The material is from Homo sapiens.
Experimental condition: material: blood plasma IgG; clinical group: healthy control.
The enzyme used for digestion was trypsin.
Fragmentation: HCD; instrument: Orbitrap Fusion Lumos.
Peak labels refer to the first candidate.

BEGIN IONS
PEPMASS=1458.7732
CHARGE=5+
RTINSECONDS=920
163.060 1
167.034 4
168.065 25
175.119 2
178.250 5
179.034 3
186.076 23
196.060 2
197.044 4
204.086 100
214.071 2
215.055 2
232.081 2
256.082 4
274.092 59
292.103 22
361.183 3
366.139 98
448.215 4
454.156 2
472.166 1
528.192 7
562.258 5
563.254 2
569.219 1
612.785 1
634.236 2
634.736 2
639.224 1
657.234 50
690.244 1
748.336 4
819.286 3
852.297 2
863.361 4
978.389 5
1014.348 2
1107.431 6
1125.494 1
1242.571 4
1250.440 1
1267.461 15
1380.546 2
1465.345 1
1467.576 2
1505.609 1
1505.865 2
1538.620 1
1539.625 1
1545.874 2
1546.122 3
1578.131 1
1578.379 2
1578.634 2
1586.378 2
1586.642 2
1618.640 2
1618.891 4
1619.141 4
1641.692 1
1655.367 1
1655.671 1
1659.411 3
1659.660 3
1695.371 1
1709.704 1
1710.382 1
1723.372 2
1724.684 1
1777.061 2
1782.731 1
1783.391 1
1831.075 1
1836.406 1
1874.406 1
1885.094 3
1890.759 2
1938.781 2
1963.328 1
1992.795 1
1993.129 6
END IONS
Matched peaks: none made
Matches: none found